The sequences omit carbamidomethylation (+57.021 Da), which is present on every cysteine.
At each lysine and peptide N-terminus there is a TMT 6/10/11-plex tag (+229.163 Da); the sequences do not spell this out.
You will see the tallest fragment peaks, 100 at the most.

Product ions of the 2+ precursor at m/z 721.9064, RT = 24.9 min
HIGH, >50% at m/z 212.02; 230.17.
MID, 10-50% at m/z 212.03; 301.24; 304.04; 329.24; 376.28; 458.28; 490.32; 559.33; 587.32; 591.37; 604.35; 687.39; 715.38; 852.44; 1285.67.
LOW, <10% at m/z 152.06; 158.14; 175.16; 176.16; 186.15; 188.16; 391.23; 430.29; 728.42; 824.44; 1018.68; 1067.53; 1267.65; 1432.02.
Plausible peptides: {"VEEQHTNK": 0.99}
Formula: C56[13C]8H105N15[15N]2O20; Precursor error: +3.6 ppm; Matched intensity: 67%; Bonds covered: 7 of 7; From protein: Acyl-coenzyme A thioesterase 13 (Acot13, Q9CQR4); Residues: 44-51; Taxon: Mus musculus; Measured neutral mass: 1441.798 Da; Order not fixed by the main ion series: none
Labelled peaks: whole tag = 230.17; b3+ = 587.32; b2+ = 458.28; y3+ = 591.37; a1+ = 301.24; b4+ = 715.38; y2+ = 490.32; b1+ = 329.24; y1+ = 376.28; a4+ = 687.39; a3+ = 559.33; b5+ = 852.44; y4+ = 728.42; a5+ = 824.44; b7+ = 1067.53; a2+ = 430.29

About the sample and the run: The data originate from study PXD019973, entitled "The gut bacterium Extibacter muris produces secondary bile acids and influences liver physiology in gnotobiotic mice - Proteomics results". The biological material was derived from Mus musculus. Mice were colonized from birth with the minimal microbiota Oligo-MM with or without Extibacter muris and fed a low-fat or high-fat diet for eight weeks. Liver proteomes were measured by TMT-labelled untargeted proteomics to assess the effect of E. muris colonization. Recorded for this sample: material: liver. Proteins were digested with trypsin. Acquired on Q Exactive HF.